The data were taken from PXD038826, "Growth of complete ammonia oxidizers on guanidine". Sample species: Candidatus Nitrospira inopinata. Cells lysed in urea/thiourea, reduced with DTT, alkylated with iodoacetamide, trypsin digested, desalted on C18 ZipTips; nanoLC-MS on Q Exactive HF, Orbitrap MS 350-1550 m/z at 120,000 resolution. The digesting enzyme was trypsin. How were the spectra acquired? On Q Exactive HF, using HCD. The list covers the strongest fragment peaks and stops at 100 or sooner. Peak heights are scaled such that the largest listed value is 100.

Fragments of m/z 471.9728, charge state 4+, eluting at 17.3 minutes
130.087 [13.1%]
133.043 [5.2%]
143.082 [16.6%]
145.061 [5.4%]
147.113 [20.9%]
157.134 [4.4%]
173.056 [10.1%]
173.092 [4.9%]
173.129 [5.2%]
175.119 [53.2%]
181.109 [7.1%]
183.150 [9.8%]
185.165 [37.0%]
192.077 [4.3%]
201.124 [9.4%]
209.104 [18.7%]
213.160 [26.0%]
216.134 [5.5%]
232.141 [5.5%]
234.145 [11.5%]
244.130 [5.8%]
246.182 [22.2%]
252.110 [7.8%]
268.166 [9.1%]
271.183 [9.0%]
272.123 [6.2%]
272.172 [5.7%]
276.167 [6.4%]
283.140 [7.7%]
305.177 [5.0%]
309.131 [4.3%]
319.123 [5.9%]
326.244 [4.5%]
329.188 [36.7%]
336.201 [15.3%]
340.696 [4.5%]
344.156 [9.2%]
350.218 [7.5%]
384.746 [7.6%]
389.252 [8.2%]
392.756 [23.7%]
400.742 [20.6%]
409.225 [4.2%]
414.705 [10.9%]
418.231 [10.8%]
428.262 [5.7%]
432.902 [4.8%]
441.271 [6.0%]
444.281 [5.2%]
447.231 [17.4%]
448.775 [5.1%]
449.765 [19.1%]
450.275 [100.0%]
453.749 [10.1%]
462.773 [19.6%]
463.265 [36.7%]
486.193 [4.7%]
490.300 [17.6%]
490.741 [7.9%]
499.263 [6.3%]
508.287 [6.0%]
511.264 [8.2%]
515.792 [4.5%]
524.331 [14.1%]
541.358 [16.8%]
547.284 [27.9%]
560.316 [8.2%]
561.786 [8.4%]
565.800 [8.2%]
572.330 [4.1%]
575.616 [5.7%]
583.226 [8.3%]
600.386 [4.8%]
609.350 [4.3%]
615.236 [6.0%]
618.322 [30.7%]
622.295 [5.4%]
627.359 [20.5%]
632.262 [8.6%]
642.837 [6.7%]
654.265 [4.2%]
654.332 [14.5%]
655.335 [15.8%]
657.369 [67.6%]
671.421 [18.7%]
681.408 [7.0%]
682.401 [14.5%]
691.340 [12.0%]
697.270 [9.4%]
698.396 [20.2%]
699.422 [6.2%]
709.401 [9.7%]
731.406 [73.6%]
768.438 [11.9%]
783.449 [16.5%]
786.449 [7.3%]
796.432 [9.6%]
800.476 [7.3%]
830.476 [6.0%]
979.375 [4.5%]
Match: C[Carbamidomethyl]WREMTDAHAHTLTR
Confidence: secure, 99%
Formula: C78H121N27O24S2; Calculated monoisotopic mass: 1883.8519 Da; Mass error: +5.4 ppm; Share of listed intensity explained: 17%; Bond coverage: 12 of 14; Protein: Uncharacterized protein (NITINOP_1407, A0A0S4KTB7); Residues: 97-111; Measured neutral mass: 1883.862 Da; Order not shown by the fragments: W2-E4
Peak annotations:
y1: 175.119
y2: 276.167
y3: 389.252
y4: 490.300
y5: 627.359
y6: 698.396
y7++: 418.231
y8++: 453.749
y9++: 511.264
y10++: 561.786
y14+++: 575.616
b4: 632.262
b7: 979.375
y5-H2O: 609.350
y5-H2O++: 305.177
y6-H2O++: 340.696
y7-H2O++: 409.225
b3-NH3: 486.193
b4-NH3: 615.236
a1: 133.043
a2: 319.123
Probably mixed in: IVLASTSPR (2+, m/z 472.28): b2 213.160, y2 272.172, b3 326.244, y5 547.284, y6 618.322, y7 731.406, y8 830.476